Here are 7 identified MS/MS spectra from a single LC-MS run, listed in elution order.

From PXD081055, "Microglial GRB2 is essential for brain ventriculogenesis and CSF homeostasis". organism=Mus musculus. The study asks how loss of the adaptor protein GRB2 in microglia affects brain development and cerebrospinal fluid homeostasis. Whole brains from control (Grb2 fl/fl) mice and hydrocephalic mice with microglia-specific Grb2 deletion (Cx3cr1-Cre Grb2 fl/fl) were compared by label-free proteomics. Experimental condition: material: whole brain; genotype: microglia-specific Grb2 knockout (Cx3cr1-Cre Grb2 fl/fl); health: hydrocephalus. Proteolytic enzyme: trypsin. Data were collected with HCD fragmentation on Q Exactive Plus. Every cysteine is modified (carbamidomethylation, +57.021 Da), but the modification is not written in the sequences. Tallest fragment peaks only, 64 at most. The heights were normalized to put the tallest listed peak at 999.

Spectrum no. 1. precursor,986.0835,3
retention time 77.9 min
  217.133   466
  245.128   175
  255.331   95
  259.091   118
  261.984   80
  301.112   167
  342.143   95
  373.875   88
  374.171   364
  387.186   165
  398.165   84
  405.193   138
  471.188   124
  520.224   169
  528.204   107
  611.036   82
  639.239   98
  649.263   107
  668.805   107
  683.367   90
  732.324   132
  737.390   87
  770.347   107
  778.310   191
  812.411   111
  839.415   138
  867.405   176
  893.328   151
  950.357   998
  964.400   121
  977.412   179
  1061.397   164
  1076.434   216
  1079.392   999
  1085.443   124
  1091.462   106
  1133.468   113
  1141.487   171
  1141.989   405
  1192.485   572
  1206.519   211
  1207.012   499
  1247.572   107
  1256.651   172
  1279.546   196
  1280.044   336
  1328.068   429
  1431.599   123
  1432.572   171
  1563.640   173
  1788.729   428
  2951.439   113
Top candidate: GENPFEIQDHPQDQQIEGDEEDEEK as its M+1 isotope (fairly confident, 85%)
Explained peaks: internal PF-CO at 217.133, internal PF at 245.128, internal EE at 259.091, b3 at 301.112, internal PFE at 374.171, y3-H2O at 387.186, b4 at 398.165, y3 at 405.193, y4 at 520.224, b5-NH3 at 528.204, y5 at 649.263, b7-NH3 at 770.347, y6 at 778.310, y7 at 893.328, y8 at 950.357, y9-H2O at 1061.397, y18-NH3^2+ at 1076.434, y9 at 1079.392, y19^2+ at 1141.487, y19^2+ isotope at 1141.989, y10 at 1192.485, y21^2+ at 1279.546, y21^2+ isotope at 1280.044, y22^2+ at 1328.068, y12-NH3 at 1431.599, y13 at 1563.640, y15 at 1788.729

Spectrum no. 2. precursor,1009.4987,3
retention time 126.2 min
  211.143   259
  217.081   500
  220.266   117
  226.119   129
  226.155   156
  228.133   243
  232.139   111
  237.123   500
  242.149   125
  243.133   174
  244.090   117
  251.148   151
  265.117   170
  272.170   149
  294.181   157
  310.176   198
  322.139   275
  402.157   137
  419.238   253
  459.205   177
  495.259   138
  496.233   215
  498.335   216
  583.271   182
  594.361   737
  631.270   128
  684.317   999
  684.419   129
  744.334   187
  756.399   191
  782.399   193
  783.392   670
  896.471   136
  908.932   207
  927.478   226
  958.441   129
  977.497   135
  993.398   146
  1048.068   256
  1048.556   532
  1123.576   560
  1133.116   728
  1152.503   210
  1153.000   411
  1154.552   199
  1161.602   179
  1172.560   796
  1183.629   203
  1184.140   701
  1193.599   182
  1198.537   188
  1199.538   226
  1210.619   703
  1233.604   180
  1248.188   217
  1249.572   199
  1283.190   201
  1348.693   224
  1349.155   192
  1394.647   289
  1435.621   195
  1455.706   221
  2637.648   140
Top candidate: TTDTCPKPTGLPLTSNMSLNLVTSADYK as its M+1 isotope (fairly confident, 85%)
Explained peaks: y2 at 310.176, y4 at 496.233, y5 at 583.271, internal PKPTGL at 594.361, y6 at 684.317, y7 at 783.392, y8 at 896.471, y17^2+ at 927.478, b11-H2O at 1154.552, b11 at 1172.560, y11-NH3 at 1193.599, y11 at 1210.619, y13 at 1455.706

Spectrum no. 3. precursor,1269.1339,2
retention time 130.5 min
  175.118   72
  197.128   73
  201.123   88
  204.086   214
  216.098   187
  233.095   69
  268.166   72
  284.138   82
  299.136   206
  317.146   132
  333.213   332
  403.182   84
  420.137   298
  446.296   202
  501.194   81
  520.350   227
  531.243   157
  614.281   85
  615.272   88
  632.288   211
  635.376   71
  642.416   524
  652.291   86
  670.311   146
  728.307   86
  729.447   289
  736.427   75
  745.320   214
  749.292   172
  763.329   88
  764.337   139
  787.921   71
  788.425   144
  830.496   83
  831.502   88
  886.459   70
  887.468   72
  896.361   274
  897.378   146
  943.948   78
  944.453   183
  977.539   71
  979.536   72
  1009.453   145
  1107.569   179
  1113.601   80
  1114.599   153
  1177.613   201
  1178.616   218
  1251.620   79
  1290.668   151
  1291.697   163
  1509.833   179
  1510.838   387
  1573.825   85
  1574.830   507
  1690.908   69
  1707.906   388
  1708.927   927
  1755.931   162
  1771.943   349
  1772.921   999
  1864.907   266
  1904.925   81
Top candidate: LSDSQTMPTPWLAEM[Oxidation]TSPVISVK as its M+3 isotope (confident, 99%)
Explained peaks: b2 at 201.123, internal SQT-H2O at 299.136, internal SQT at 317.146, y3 at 333.213, b4 at 403.182, y4 at 446.296, b5 at 531.243, b6-H2O at 614.281, b6 at 632.288, y6 at 642.416, y7 at 729.447, b7-H2O at 745.320, b7 at 763.329, b7 isotope at 764.337, y8 at 830.496, y8 isotope at 831.502, y16^2+ at 886.459, y9 at 977.539, y11 at 1177.613, y11 isotope at 1178.616, y14-CH4SO at 1509.833, y14-CH4SO isotope at 1510.838, y14 at 1573.825, y14 isotope at 1574.830

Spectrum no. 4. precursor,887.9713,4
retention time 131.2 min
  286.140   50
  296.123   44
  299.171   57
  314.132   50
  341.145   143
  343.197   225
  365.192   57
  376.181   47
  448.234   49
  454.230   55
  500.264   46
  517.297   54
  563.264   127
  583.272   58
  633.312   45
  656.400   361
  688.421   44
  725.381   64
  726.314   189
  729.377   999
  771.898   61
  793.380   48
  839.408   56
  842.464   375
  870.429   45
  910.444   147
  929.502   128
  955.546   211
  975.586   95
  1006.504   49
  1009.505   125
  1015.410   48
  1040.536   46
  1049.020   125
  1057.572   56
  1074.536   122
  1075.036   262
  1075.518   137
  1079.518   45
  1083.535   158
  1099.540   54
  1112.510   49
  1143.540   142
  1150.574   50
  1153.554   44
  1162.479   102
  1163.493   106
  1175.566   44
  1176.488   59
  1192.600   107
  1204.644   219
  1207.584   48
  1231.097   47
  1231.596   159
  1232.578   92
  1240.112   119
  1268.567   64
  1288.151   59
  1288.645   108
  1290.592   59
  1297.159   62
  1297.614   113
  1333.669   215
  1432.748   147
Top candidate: QVAPAKADLEPESFRPNLSDPSELLLPDQIEK as its M+2 isotope (fairly confident, 90%)
Explained peaks: internal PES-H2O at 296.123, b3 at 299.171, internal PES at 314.132, internal PDQ at 341.145, y6^2+ at 365.192, internal LPDQ at 454.230, y4 at 517.297, internal PDQIE at 583.272, y6 at 729.377, y7 at 842.464, y8 at 955.546, b20-H2O^2+ at 1074.536, b20-NH3^2+ at 1075.036, b20^2+ at 1083.535, b23-H2O^2+ at 1231.097, b23-NH3^2+ at 1231.596, b23^2+ at 1240.112

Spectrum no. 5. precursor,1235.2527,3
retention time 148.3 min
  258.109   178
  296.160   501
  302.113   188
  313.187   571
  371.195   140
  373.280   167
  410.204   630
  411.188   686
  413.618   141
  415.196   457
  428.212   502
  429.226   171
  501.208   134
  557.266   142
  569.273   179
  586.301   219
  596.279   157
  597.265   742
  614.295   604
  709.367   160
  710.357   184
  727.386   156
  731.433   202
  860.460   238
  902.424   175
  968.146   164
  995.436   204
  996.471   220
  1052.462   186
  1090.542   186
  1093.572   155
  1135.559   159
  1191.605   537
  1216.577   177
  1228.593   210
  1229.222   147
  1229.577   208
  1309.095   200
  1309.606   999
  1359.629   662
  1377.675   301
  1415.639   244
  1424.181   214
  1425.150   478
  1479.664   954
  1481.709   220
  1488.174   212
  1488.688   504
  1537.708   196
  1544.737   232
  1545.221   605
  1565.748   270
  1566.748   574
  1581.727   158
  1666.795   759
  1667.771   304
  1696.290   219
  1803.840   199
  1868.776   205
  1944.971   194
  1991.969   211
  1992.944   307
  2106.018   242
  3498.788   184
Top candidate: QALDWIQETGEYYLSTHTSTGETTEETQELLK as its M+2 isotope (confident, 98%)
Explained peaks: internal QE at 258.109, b3-NH3 at 296.160, internal DW at 302.113, b3 at 313.187, y3 at 373.280, b4-H2O at 410.204, b4-NH3 at 411.188, internal LDW at 415.196, b4 at 428.212, internal WIQE at 557.266, b5-H2O at 596.279, b5-NH3 at 597.265, b5 at 614.295, b6-H2O at 709.367, b6-NH3 at 710.357, b6 at 727.386, y6 at 731.433, y7 at 860.460, y16^2+ at 902.424, y18^2+ at 996.471, y9 at 1090.542, y10 at 1191.605, p-H2O^3+ at 1228.593, y23^2+ at 1309.095, y23^2+ isotope at 1309.606, y24^2+ at 1359.629, y12 at 1377.675, y25-NH3^2+ at 1415.639, y25^2+ at 1424.181, y26-NH3^2+ at 1479.664, y26^2+ at 1488.174, y26^2+ isotope at 1488.688, y27^2+ at 1544.737, y14 at 1565.748, y14 isotope at 1566.748, y15 at 1666.795, y16 at 1803.840, y18 at 1991.969

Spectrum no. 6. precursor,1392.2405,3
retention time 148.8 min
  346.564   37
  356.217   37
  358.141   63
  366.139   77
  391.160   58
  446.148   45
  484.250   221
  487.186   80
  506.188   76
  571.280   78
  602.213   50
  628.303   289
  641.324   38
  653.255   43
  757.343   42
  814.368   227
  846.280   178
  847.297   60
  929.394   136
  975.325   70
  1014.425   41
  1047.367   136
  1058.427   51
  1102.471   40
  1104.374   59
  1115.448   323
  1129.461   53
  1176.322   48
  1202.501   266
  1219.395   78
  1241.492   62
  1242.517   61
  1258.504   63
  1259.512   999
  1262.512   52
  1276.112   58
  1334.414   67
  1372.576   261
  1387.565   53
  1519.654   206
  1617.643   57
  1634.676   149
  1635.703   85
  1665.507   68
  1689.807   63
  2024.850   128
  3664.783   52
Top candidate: ALVPEM[Oxidation]EDEDEEDDSEDAINEFDFLGSGEDGEGSPDPR as its M+2 isotope (fairly confident, 90%)
Explained peaks: internal NEF at 391.160, y4 at 484.250, internal NEFD at 506.188, y5 at 571.280, y6 at 628.303, y7 at 757.343, y8 at 814.368, y9 at 929.394, y10 at 1058.427, y11 at 1115.448, y12 at 1202.501, y13-H2O at 1241.492, y13 at 1259.512, y14 at 1372.576, y15 at 1519.654, y16-NH3 at 1617.643, y16 at 1634.676, y19 at 2024.850

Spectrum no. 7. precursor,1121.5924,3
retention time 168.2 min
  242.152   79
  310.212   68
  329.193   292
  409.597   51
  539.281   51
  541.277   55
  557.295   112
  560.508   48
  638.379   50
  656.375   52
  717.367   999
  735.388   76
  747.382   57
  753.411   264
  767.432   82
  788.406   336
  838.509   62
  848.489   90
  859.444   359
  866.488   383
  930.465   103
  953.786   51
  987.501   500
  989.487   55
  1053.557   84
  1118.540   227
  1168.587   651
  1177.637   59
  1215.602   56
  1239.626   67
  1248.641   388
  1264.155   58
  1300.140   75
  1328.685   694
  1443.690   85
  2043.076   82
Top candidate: GSLADLPLVPPTSAPLEFLDPLMGAAAPQYPGR as its M+1 isotope (fairly confident, 90%)
Explained peaks: internal PLV at 310.212, y3 at 329.193, b6-H2O at 539.281, internal PLMGAA at 541.277, b6 at 557.295, y6 at 717.367, b8 at 767.432, y7 at 788.406, a9 at 838.509, b9-H2O at 848.489, y8 at 859.444, b9 at 866.488, y9 at 930.465, y10 at 987.501, y11 at 1118.540, y24-H2O^2+ at 1239.626, y24^2+ at 1248.641, y13 at 1328.685, y14 at 1443.690